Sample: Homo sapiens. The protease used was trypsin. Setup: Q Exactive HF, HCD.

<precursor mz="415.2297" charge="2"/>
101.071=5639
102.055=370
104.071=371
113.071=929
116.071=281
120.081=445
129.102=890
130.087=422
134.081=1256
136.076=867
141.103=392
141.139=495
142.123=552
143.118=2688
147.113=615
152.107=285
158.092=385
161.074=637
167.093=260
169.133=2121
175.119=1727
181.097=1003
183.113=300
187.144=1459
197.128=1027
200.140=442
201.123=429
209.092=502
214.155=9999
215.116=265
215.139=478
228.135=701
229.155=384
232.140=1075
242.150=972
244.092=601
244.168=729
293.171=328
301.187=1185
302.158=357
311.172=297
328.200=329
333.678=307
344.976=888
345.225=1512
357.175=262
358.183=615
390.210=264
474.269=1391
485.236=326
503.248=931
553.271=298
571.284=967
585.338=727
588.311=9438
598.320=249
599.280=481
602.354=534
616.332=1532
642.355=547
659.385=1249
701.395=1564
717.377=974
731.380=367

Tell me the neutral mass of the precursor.
Mass (neutral) 828.445 Da, computed as (m/z − 1.00728) × 2.

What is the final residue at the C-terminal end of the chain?
R = arginine.

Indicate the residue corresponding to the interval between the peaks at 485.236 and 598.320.
With a residue mass of 113.084, leucine or isoleucine (L/I) matches the gap of 113.084.

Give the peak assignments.
101.071 a1; 102.055 imm E; 158.092 y1-NH3; 175.119 y1; 200.140 int. LN-CO; 214.155 a2; 215.116 y2-NH3; 228.135 int. LN; 232.140 y2; 242.150 b2; 244.092 int. NE; 328.200 a3; 345.225 y3; 357.175 int. LNE; 474.269 y4; 485.236 b4; 571.284 y5-NH3; 588.311 y5; 598.320 b5; 701.395 y6

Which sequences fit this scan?
(+57.02)-ALNELGR
Match confidence: 0.85
Competing matches: anything else, 0.15